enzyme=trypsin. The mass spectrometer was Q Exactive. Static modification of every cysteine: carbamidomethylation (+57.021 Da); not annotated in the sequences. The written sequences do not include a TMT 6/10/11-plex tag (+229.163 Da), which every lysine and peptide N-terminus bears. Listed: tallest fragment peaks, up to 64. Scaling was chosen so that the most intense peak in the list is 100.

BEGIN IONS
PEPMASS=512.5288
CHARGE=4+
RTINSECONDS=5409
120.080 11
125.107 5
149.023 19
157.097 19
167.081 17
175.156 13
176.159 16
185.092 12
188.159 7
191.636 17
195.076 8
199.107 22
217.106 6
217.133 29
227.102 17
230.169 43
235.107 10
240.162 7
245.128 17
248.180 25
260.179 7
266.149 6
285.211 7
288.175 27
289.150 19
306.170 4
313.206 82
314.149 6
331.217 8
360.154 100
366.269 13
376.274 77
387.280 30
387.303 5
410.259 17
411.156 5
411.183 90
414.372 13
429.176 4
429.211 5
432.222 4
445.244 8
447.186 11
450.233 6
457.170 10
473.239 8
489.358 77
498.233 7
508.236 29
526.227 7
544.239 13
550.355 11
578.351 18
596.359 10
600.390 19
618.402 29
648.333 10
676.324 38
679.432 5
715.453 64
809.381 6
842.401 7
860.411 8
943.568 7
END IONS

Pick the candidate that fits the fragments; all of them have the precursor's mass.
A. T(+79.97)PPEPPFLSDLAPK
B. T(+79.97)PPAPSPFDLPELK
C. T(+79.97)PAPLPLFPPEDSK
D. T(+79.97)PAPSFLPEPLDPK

It's B: T(+79.97)PPAPSPFDLPELK. Tally of matched b and y ions: 3 for A, 9 for B, 4 for C and 4 for D.

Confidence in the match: secure, 99%
Peak assignments: 120.080: immonium F, 230.169: whole tag, 266.149: internal PPA, 360.154: internal PFD, 376.274: y1, 410.259: b2-H3PO4, 411.183: b1, 429.211: internal PSPF, 447.186: internal SPFD, 450.233: internal PPAPS, 473.239: internal PFDL, 489.358: y2, 508.236: b2, 544.239: internal PSPFD, 578.351: b4-H3PO4, 600.390: y3-H2O, 618.402: y3, 648.333: a4, 676.324: b4, 715.453: y4, 842.401: b6-H2O, 860.411: b6, 943.568: y6